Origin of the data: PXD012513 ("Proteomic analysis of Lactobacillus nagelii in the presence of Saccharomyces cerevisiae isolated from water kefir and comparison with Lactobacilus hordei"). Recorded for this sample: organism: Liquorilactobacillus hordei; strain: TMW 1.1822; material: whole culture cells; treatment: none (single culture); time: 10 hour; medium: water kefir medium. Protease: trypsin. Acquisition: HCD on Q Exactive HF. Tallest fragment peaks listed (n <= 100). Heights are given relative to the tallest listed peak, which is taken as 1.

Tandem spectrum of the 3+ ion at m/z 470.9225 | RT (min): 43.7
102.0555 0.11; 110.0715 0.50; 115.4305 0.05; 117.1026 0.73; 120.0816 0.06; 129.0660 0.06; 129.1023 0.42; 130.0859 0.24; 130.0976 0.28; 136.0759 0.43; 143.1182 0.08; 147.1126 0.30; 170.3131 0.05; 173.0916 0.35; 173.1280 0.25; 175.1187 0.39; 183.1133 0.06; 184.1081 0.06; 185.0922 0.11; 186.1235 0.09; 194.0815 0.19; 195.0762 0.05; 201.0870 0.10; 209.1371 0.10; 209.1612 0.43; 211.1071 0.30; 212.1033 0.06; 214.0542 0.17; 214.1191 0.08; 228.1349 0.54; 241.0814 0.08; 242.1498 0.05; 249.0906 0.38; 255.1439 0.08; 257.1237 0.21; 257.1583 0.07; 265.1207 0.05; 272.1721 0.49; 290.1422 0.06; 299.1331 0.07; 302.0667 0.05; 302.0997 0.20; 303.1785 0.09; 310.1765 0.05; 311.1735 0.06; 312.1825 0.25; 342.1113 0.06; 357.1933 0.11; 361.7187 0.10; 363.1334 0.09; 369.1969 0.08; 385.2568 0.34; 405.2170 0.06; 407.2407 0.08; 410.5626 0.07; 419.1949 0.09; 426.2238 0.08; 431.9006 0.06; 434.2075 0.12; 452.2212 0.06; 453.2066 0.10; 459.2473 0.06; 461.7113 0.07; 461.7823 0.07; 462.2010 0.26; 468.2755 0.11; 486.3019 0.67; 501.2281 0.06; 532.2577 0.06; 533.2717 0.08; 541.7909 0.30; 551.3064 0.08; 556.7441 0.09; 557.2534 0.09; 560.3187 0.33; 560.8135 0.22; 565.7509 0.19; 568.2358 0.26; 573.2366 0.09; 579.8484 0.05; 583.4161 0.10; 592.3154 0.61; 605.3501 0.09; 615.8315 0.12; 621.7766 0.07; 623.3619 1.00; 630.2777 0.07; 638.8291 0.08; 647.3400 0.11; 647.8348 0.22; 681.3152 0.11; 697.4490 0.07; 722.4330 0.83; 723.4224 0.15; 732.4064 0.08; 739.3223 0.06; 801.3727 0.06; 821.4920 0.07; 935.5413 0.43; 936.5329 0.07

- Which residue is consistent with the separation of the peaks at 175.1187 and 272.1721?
  A residue mass of 97.0528, that of proline (P), matches the observed gap of 97.0534.

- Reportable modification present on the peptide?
  Yes. What should be reported: oxidation on M4.

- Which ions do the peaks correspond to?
  y1 +R 175.1187
y2 +P 272.1721
y3 +L 385.2568
y4 +T 486.3019
y5 +H 623.3619
y5(2+) 312.1825
y6 +V 722.4330
y6(2+) 361.7187
y7 +V 821.4920
y8 +N 935.5413
y8(2+) 468.2755
y9(2+) +M[+15.9949] 541.7909
y10(2+) +T 592.3154
b2 +VQ 228.1349
y2-17 255.1439
y5-18 605.3501
y5-18(2+) 303.1785
y9-17(2+) 533.2717
y10-64(2+) 560.3187
y11-18(2+) 647.3400
y11-17(2+) 647.8348
b2-17 211.1071
b3-18 311.1735
b5-17 573.2366
int. NV-28 186.1235
int. NV 214.1191
int. TM[+15.9949] 249.0906
int. TM[+15.9949]N 363.1334
int. TM[+15.9949]NV 462.2010
imm. H 110.0715

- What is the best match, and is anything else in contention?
  VQTM[+15.9949]NVVHTLPR
Match probability: 0.99

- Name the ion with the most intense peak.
  It is y5 at m/z 623.3619: the last 5 residues (HTLPR), charge 1+.